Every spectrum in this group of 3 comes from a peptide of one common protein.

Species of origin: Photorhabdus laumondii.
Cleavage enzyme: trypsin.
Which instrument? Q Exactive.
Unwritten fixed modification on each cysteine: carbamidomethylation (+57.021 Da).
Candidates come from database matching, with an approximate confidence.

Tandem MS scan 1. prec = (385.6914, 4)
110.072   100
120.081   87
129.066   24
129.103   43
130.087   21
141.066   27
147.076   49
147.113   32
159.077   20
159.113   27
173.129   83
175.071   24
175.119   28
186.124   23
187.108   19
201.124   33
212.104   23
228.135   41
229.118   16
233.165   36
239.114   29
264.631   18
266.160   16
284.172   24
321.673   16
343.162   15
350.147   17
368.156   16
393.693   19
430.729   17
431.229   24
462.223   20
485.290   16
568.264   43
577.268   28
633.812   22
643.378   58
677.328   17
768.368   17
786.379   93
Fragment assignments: {"y1": 147.113, "y2": 284.172, "y6": 786.379, "y6^2": 393.693, "y7^2": 462.223, "y9^2": 577.268, "y10^2": 633.812, "y11^2": 677.328, "b2": 187.108, "y1-18": 129.103, "y1-17": 130.087, "y2-18": 266.160, "y6-18": 768.368, "y9-18^2": 568.264, "a2": 159.113, "SS-28 internal": 147.076, "SL-28 internal": 173.129, "SS internal": 175.071, "SL internal": 201.124, "TH internal": 239.114, "ETH-18 internal": 350.147, "ETH internal": 368.156, "Imm-H": 110.072, "Imm-F": 120.081}
Proposed sequence: VSSLETHPFEEHK
Confidence: 99%

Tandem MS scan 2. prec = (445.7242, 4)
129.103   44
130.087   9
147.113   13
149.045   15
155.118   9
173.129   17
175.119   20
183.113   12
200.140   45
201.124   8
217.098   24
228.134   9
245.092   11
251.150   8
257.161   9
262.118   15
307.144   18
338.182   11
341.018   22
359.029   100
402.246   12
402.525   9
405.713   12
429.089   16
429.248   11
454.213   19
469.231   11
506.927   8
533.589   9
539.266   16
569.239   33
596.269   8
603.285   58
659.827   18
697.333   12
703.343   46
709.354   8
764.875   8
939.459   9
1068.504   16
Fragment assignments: {"y1": 147.113, "y2": 307.144, "y3": 454.213, "y4": 569.239, "y5": 697.333, "y6^2": 405.713, "y7": 939.459, "y8": 1068.504, "y9^2": 603.285, "y9^3": 402.525, "y10^2": 659.827, "y11^2": 703.343, "y11^3": 469.231, "y12^3": 506.927, "b2": 262.118, "y1-18": 129.103, "y1-17": 130.087, "b2-17": 245.092, "LS-28 internal": 173.129, "LS-18 internal": 183.113, "NL-28 internal": 200.140, "LS internal": 201.124, "NL internal": 228.134, "LH internal": 251.150, "SLH internal": 338.182}
Proposed sequence: FNLSLHEELKDFCK
Confidence: 99%

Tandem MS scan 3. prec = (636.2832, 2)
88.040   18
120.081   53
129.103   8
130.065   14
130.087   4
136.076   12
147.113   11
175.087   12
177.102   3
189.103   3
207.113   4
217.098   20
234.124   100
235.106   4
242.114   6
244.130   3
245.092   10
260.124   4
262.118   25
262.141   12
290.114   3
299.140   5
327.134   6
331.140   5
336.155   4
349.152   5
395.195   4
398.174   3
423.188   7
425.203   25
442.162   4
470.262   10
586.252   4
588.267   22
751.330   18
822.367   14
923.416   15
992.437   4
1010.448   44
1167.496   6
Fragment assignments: {"y1": 147.113, "y2": 262.141, "y3": 425.203, "y4": 588.267, "y5": 751.330, "y6": 822.367, "y7": 923.416, "b2": 262.118, "b3": 349.152, "y1-18": 129.103, "y1-17": 130.087, "y2-18": 244.130, "b2-17": 245.092, "b3-18": 331.140, "a2": 234.124, "FS-28 internal": 207.113, "FS-18 internal": 217.098, "FS internal": 235.106, "STA-18 internal": 242.114, "STA internal": 260.124, "YY-28 internal": 299.140, "YY internal": 327.134, "FST internal": 336.155, "AYY internal": 398.174, "STAY internal": 423.188, "YYD internal": 442.162, "Imm-D": 88.040, "Imm-F": 120.081, "Imm-Y": 136.076}
Proposed sequence: NFSTAYYYDK
Confidence: 99%

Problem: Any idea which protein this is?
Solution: PAS domain-containing protein (GPY51_04735, A0A6L9JJW5).

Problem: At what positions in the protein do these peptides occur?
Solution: VSSLETHPFEEHK (87-99), NFSTAYYYDK (130-139), FNLSLHEELKDFCK (196-209).

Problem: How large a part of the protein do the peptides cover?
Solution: 37/230 residues (16%).